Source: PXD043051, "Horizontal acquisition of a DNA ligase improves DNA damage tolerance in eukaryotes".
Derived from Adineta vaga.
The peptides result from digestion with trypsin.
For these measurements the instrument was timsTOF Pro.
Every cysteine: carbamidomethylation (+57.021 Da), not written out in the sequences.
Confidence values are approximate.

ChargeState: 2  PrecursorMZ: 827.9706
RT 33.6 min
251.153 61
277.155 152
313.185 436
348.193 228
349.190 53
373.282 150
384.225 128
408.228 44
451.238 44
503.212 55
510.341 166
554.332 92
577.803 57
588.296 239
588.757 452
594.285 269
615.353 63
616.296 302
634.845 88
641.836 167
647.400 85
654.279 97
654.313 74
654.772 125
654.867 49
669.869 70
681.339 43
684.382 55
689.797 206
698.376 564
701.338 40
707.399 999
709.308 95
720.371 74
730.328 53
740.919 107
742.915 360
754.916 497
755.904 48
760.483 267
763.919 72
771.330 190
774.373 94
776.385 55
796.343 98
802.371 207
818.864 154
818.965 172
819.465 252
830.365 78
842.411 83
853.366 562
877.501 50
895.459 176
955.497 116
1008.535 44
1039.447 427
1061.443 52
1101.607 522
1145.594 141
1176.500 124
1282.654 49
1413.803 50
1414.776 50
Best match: GLAPSKPEDLHHLIK
Estimated confidence: 99%
Close rivals: none
Modifications: none
Bond coverage: 10 of 14
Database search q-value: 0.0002
Neutral mass: 1653.927 Da
Order taken from the database: G1-L2, P4-S5, P7-D9
Fragment annotation: 373.282 [y3] | 510.341 [y4] | 647.400 [y5] | 760.483 [y6] | 1101.607 [y9] | 615.353 [y10++] | 1413.803 [y12] | 707.399 [y12++] | 742.915 [y13++] | 554.332 [b6] | 895.459 [b9] | 1008.535 [b10] | 1145.594 [b11] | 1282.654 [b12] | 641.836 [b12++] | 698.376 [b13++] | 754.916 [b14++] | 408.228 [b5-H2O] | 818.965 [prec-H2O++] | 819.465 [prec-NH3++] | 313.185 [int PSK] | 384.225 [int APSK] | 654.313 [int PSKPED]
Probable second peptide in the scan: IYAMHWGSDASSSSR, 2+, precursor 827.87. Ions: 277.155 [b2] | 348.193 [b3] | 594.285 [y6] | 616.296 [b5] | 709.308 [y7] | 796.343 [y8] | 802.371 [b6] | 853.366 [y9] | 1039.447 [y10] | 1176.500 [y11]